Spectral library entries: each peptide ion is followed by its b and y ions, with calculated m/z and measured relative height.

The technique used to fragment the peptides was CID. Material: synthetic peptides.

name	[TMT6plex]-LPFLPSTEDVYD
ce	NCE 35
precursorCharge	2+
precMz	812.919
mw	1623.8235
297.1081 ... 171 = y(2)+
343.2543 ... 330 = b(1)+
511.2035 ... 34 = y(4)+
587.3754 ... 284 = b(3)+
640.2460 ... 23 = y(5)+
700.4595 ... 1000 = b(4)+
741.2938 ... 34 = y(6)+
797.5123 ... 34 = b(5)+
884.5443 ... 34 = b(6)+
925.3785 ... 568 = y(8)+
985.5920 ... 45 = b(7)+
1038.4626 ... 227 = y(9)+
1114.6345 ... 68 = b(8)+
1229.6615 ... 136 = b(9)+
1282.5837 ... 443 = y(11)+
1328.7300 ... 489 = b(10)+
END

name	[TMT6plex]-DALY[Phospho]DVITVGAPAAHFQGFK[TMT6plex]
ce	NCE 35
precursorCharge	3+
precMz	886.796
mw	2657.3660
345.1971 ... 160 = b(1)+
376.2757 ... 160 = y(1)+
416.2343 ... 70 = b(2)+
428.2499 ... 10 = y(5)++
496.7794 ... 130 = y(6)++
523.3442 ... 110 = y(2)+
529.3184 ... 120 = b(3)+
532.2980 ... 70 = y(7)++
567.8165 ... 30 = y(8)++
580.3656 ... 290 = y(3)+
616.3429 ... 1000 = y(9)++
651.8615 ... 120 = y(10)++
680.3722 ... 460 = y(11)++
708.4242 ... 290 = y(4)+
729.9064 ... 120 = y(12)++
772.3480 ... 150 = b(4)+
780.4302 ... 340 = y(13)++
836.9722 ... 80 = y(14)++
855.4926 ... 850 = y(5)+
902.4476 ... 130 = b(15)++
944.0200 ... 40 = y(16)++
975.9818 ... 190 = b(16)++
986.4434 ... 440 = b(6)+
992.5515 ... 360 = y(6)+
1040.0111 ... 140 = b(17)++
1063.5886 ... 130 = y(7)+
1065.5348 ... 70 = y(17)++
1068.5219 ... 70 = b(18)++
1099.5275 ... 370 = b(7)+
1122.0768 ... 80 = y(18)++
1134.6257 ... 100 = y(8)+
1142.0560 ... 60 = b(19)++
1157.5953 ... 260 = y(19)++
1200.5751 ... 30 = b(8)+
1231.6785 ... 680 = y(9)+
1299.6436 ... 60 = b(9)+
1302.7156 ... 60 = y(10)+
1356.6649 ... 110 = b(10)+
1359.7371 ... 250 = y(11)+
1427.7020 ... 210 = b(11)+
1458.8055 ... 30 = y(12)+
1524.7549 ... 10 = b(12)+
1559.8531 ... 20 = y(13)+
1595.7920 ... 10 = b(13)+
1666.8291 ... 20 = b(14)+
END

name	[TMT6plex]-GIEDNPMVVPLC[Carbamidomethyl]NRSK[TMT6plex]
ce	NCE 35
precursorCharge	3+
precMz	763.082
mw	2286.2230
287.1917 ... 70 = b(1)+
367.2296 ... 10 = y(4)++
376.2757 ... 50 = y(1)+
400.2757 ... 130 = b(2)+
447.2449 ... 10 = y(5)++
463.3078 ... 70 = y(2)+
503.7869 ... 10 = y(6)++
529.3184 ... 190 = b(3)+
552.3133 ... 470 = y(7)++
601.8475 ... 130 = y(8)++
619.4089 ... 10 = y(3)+
644.3453 ... 1000 = b(4)+
651.3817 ... 80 = y(9)++
716.9019 ... 60 = y(10)++
733.4518 ... 90 = y(4)+
758.3882 ... 40 = b(5)+
765.4283 ... 30 = y(11)++
822.4498 ... 870 = y(12)++
855.4410 ... 30 = b(6)+
879.9633 ... 160 = y(13)++
893.4824 ... 40 = y(5)+
912.9685 ... 60 = b(14)++
944.4846 ... 100 = y(14)++
956.4846 ... 50 = b(15)++
986.4814 ... 200 = b(7)+
1001.0266 ... 40 = y(15)++
1006.5665 ... 50 = y(6)+
1085.5498 ... 220 = b(8)+
1103.6193 ... 920 = y(7)+
1184.6183 ... 160 = b(9)+
1202.6877 ... 200 = y(8)+
1301.7561 ... 70 = y(9)+
1529.8494 ... 20 = y(11)+
END

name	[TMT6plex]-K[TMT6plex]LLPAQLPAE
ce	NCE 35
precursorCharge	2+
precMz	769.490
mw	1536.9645
316.1503 ... 120 = y(3)+
429.2344 ... 30 = y(4)+
491.3467 ... 30 = b(5)++
555.3760 ... 470 = b(6)++
587.4281 ... 20 = b(1)+
611.9180 ... 1000 = b(7)++
660.4444 ... 50 = b(8)++
695.9630 ... 230 = b(9)++
700.5121 ... 30 = b(2)+
725.3828 ... 90 = y(7)+
813.5963 ... 200 = b(3)+
981.6861 ... 30 = b(5)+
1109.7446 ... 90 = b(6)+
1222.8287 ... 320 = b(7)+
END

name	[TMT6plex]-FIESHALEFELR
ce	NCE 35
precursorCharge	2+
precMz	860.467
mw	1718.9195
288.2030 ... 440 = y(2)+
377.2386 ... 600 = b(1)+
417.2456 ... 30 = y(3)+
457.7503 ... 280 = b(6)++
490.3227 ... 400 = b(2)+
514.2924 ... 160 = b(7)++
551.2880 ... 10 = y(9)++
564.3140 ... 670 = y(4)+
578.8137 ... 400 = b(8)++
615.8093 ... 30 = y(10)++
619.3653 ... 890 = b(3)+
652.3478 ... 180 = b(9)++
672.3513 ... 90 = y(11)++
693.3566 ... 210 = y(5)+
706.3973 ... 380 = b(4)+
716.8691 ... 590 = b(10)++
773.4112 ... 190 = b(11)++
806.4407 ... 310 = y(6)+
843.4562 ... 530 = b(5)+
877.4778 ... 390 = y(7)+
914.4933 ... 400 = b(6)+
1014.5367 ... 390 = y(8)+
1027.5774 ... 330 = b(7)+
1101.5687 ... 1000 = y(9)+
1156.6200 ... 660 = b(8)+
1230.6113 ... 710 = y(10)+
1303.6884 ... 150 = b(9)+
1343.6954 ... 730 = y(11)+
1432.7310 ... 720 = b(10)+
1545.8151 ... 250 = b(11)+
END

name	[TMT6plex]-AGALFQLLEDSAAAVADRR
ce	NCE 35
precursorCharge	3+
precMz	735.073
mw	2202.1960
259.1457 ... 10 = y(4)++
301.2073 ... 70 = b(1)+
308.6799 ... 20 = y(5)++
331.2201 ... 620 = y(2)+
344.1985 ... 70 = y(6)++
358.2288 ... 60 = b(2)+
379.7170 ... 40 = y(7)++
415.2356 ... 30 = y(8)++
429.2659 ... 130 = b(3)+
446.2470 ... 20 = y(3)+
458.7516 ... 1000 = y(9)++
516.2651 ... 230 = y(10)++
517.2841 ... 60 = y(4)+
542.3500 ... 390 = b(4)+
580.7864 ... 40 = y(11)++
616.3525 ... 30 = y(5)+
637.3284 ... 60 = y(12)++
687.3896 ... 160 = y(6)+
689.4184 ... 230 = b(5)+
693.8704 ... 50 = y(13)++
757.8997 ... 10 = y(14)++
758.4268 ... 200 = y(7)+
817.4769 ... 460 = b(6)+
829.4639 ... 10 = y(8)+
831.4339 ... 70 = y(15)++
887.9760 ... 80 = y(16)++
916.4959 ... 60 = y(9)+
923.4945 ... 50 = y(17)++
930.5610 ... 390 = b(7)+
952.0052 ... 220 = y(18)++
1015.0494 ... 240 = b(18)++
1031.5228 ... 30 = y(10)+
1043.6451 ... 230 = b(8)+
1160.5654 ... 20 = y(11)+
1172.6876 ... 150 = b(9)+
1273.6495 ... 10 = y(12)+
1287.7146 ... 420 = b(10)+
1374.7467 ... 20 = b(11)+
1445.7838 ... 30 = b(12)+
1516.8209 ... 40 = b(13)+
1587.8580 ... 20 = b(14)+
1686.9264 ... 20 = b(15)+
1872.9905 ... 120 = b(17)+
END